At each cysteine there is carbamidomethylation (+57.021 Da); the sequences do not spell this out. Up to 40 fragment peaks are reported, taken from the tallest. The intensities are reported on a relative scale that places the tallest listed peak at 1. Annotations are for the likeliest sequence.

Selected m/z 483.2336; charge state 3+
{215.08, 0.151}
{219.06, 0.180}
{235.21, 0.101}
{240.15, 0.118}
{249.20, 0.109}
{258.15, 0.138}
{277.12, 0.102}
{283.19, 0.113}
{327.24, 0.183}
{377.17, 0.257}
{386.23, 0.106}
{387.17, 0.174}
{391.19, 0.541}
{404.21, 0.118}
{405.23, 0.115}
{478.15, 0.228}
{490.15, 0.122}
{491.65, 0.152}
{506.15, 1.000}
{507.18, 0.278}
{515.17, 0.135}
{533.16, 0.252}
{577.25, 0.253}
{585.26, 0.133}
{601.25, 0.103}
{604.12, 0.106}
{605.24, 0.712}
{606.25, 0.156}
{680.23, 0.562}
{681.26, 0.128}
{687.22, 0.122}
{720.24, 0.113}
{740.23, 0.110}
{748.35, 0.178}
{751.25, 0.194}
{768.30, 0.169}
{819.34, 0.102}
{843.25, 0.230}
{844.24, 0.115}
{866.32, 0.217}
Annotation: 404.21 y3, 533.16 y4, 680.23 y5, 843.25 y6, 377.17 b3, 506.15 b4, 605.24 b5, 768.30 b6, 515.17 y4-H2O, 478.15 a4, 507.18 b4 iso1, 606.25 b5 iso1, 681.26 y5 iso1, 844.24 y6 iso1
Putative peptide: RGYEVYFEQEK
Probability correct: 0.99
Competing matches: none close
Mods: none | Chemical formula: C66H94N16O21 | Theoretical neutral mass: 1446.6779 Da | From protein: S-alkylcysteine N-acetyltransferase (snaA, O34350) | Location: 140-150

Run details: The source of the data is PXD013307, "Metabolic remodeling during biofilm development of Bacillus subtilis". Sample species: Bacillus subtilis subsp. subtilis NCIB 3610 = ATCC 6051 = DSM 10. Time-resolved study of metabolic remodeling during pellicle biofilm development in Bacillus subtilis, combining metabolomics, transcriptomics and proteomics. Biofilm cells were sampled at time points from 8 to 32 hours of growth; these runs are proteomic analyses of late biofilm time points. Experimental condition: strain: NCIB 3610; material: pellicle biofilm cells; time: 28 h. The peptides result from digestion with trypsin. Fragmented using HCD. Fragment m/z values are accurate only to about 0.5.